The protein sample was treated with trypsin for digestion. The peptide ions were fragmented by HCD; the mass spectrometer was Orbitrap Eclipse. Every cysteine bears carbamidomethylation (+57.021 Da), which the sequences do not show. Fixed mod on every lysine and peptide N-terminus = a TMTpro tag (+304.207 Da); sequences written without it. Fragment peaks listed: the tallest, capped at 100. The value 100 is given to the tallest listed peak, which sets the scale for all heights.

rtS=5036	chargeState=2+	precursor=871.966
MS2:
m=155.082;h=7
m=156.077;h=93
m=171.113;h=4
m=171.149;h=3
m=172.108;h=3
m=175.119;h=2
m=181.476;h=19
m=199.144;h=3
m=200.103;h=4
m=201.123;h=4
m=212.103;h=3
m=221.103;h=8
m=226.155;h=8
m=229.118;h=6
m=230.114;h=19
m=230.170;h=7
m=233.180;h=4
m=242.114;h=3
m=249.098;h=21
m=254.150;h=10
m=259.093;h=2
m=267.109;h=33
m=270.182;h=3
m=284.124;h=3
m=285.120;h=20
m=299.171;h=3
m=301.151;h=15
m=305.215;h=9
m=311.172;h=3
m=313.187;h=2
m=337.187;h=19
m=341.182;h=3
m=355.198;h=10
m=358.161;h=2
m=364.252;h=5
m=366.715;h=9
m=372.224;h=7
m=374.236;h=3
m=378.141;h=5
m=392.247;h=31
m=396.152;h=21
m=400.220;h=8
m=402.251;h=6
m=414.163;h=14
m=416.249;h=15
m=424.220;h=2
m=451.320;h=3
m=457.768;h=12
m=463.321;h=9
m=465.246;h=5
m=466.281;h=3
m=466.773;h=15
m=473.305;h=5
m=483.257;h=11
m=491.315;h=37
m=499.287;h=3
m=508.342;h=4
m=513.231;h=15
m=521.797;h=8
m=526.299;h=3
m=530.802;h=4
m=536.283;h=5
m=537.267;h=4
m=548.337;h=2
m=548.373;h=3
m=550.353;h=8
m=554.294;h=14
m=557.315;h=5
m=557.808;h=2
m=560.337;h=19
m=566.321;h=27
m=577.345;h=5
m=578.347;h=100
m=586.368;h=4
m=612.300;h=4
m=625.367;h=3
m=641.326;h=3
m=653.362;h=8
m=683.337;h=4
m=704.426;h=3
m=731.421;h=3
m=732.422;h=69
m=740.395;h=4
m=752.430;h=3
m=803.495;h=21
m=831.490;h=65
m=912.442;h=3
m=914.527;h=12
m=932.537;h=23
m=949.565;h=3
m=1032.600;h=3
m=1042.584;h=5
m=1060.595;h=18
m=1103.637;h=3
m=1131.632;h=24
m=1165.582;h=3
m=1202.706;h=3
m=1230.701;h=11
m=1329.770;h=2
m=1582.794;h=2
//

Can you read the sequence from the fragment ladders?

The neutral mass of the precursor (m/z 871.966, 2+) is 1741.917 Da.

Take water plus a proton (19.018) as the start and read the y series from the C-terminus:
y1 156.077: +137.059 = H
y2 285.120: +129.043 = E
y3 414.163: +129.043 = E
y4 513.231: +99.068 = V
y5 612.300: +99.069 = V
y6 683.337: +71.037 = A
y8 912.442: +229.105 = possibly Q + T (order not shown)
y 1165.582: +253.140 = possibly P + R (order not shown)
Step from the last y ion to MH+: 577.34 = a gap that this step does not resolve

b-ion ladder, read starting at the N-terminus, from a single proton (1.007):
b1 392.247: +391.240 = S with the terminal +304.21
b2 491.315: +99.068 = V
b3 578.347: +87.032 = S
b5 732.422: +154.075 = possibly G + P (order not shown)
b6 831.490: +99.068 = V
b7 932.537: +101.047 = T
b8 1060.595: +128.058 = Q
b9 1131.632: +71.037 = A
b10 1230.701: +99.069 = V
b11 1329.770: +99.069 = V
Step from the final b ion to the whole peptide (MH+ - H2O): 395.14 = a gap that this step does not resolve

What the steps support is SVS<gap 154.075>VTQAVVEEH; they leave the rest open.

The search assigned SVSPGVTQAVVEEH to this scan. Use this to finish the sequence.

154.075: PG, 154.074 by calculation
Total: 1741.917 Da calculated, 1741.917 Da from the precursor.

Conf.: very high, 99%
Explained peaks:
| m/z | ion |
|---|---|
| 156.077 | y1 |
| 285.120 | y2 |
| 414.163 | y3 |
| 513.231 | y4 |
| 612.300 | y5 |
| 683.337 | y6 |
| 912.442 | y8 |
| 1165.582 | y11 |
| 392.247 | b1 |
| 491.315 | b2 |
| 578.347 | b3 |
| 732.422 | b5 |
| 831.490 | b6 |
| 932.537 | b7 |
| 1060.595 | b8 |
| 1131.632 | b9 |
| 1230.701 | b10 |
| 1329.770 | b11 |
| 267.109 | y2-H2O |
| 396.152 | y3-H2O |
| 473.305 | b2-H2O |
| 560.337 | b3-H2O |
| 914.527 | b7-H2O |
| 1042.584 | b8-H2O |
| 364.252 | a1 |
| 463.321 | a2 |
| 550.353 | a3 |
| 704.426 | a5 |
| 803.495 | a6 |
| 1032.600 | a8 |
| 1103.637 | a9 |
| 1202.706 | a10 |
| 155.082 | internal-PG |
| 171.113 | internal-AV |
| 171.149 | internal-VV-CO |
| 172.108 | internal-QA-CO |
| 199.144 | internal-VV |
| 200.103 | internal-QA |
| 201.123 | internal-VT |
| 212.103 | internal-TQ-H2O |
| 229.118 | internal-VE |
| 230.114 | internal-TQ |
| 242.114 | internal-SPG |
| 254.150 | internal-PGV |
| 259.093 | internal-EE |
| 270.182 | internal-AVV |
| 299.171 | internal-QAV |
| 301.151 | internal-TQA |
| 341.182 | internal-VSPG |
| 355.198 | internal-PGVT |
| 358.161 | internal-VEE |
| 400.220 | internal-VTQA |
| 483.257 | internal-PGVTQ |
| 554.294 | internal-PGVTQA |
| 305.215 | tag ion |